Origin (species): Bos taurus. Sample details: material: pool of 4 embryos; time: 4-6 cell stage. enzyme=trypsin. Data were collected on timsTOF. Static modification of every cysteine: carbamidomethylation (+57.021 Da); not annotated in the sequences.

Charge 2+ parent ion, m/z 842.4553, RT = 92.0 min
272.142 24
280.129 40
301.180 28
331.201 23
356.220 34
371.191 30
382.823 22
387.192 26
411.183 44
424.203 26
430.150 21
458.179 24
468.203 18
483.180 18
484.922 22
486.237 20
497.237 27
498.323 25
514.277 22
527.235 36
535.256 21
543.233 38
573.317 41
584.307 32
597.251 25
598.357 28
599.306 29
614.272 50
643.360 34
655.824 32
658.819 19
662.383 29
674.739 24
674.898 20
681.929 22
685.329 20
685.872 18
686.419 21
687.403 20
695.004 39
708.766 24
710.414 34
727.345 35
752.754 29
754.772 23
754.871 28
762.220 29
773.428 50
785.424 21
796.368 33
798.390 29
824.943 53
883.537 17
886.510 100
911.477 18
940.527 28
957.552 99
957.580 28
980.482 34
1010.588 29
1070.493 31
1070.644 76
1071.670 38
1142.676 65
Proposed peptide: DDLQAAIALSLLESPK, 99%
Calculated mass: 1682.9091 Da | Precursor mass error: -7.7 ppm | Intensity explained: 34% | Backbone bonds with an ion: 7 of 15 | Organism: Bos taurus | Observed mass: 1682.896 Da
Matched peaks:
272.142 24 none
280.129 40 none
301.180 28 none
331.201 23 y3
356.220 34 none
371.191 30 none
382.823 22 none
387.192 26 none
411.183 44 none
424.203 26 none
430.150 21 none
458.179 24 none
468.203 18 none
483.180 18 none
484.922 22 none
486.237 20 none
497.237 27 none
498.323 25 none
514.277 22 none
527.235 36 none
535.256 21 none
543.233 38 b5
573.317 41 y5
584.307 32 none
597.251 25 b6-NH3
598.357 28 y12-NH3^2
599.306 29 none
614.272 50 b6
643.360 34 none
655.824 32 none
658.819 19 none
662.383 29 y13-NH3^2
674.739 24 none
674.898 20 none
681.929 22 none
685.329 20 none
685.872 18 none
686.419 21 none
687.403 20 none
695.004 39 none
708.766 24 none
710.414 34 none
727.345 35 b7
752.754 29 none
754.772 23 none
754.871 28 none
762.220 29 none
773.428 50 y7
785.424 21 none
796.368 33 none
798.390 29 b8
824.943 53 none
883.537 17 none
886.510 100 y8
911.477 18 b9
940.527 28 y9-NH3
957.552 99 y9
957.580 28 none
980.482 34 b10-H2O
1010.588 29 none
1070.493 31 none
1070.644 76 y10
1071.670 38 none
1142.676 65 none